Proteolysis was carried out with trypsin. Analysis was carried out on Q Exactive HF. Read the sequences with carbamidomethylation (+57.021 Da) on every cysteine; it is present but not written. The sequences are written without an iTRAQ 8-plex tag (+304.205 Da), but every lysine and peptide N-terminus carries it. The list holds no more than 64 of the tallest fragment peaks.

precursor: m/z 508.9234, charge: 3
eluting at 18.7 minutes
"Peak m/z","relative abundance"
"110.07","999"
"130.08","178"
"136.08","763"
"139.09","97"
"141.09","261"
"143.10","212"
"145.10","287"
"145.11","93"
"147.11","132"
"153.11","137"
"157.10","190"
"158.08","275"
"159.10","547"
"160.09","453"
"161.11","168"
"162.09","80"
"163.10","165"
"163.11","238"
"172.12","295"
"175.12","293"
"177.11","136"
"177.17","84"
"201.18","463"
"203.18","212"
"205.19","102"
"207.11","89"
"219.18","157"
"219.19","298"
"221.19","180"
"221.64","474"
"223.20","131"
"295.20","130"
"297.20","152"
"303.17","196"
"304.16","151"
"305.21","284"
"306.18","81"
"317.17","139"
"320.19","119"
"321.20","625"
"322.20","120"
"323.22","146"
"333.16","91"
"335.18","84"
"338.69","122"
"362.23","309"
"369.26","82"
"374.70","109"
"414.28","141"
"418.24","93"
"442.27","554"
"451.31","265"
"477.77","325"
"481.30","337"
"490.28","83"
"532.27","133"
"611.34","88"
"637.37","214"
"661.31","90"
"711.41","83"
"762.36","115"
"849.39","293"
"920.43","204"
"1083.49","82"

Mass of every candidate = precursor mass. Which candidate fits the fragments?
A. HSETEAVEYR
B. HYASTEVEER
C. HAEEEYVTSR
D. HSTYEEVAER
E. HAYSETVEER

B (HYASTEVEER). The number of matched b and y ions is 4 for A, 12 for B, 4 for C, 5 for D and 10 for E.

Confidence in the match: 99%
Ions assigned: imm H (110.07), imm Y (136.08), b1 (442.27), b1++ (221.64), y7 (849.39), y1 (175.12), intact tag (305.21), y8 (920.43), b2++ (303.17), y2 (304.16), a1 (414.28), y4 (532.27), b3++ (338.69), y6 (762.36), y5 (661.31), y9 (1083.49)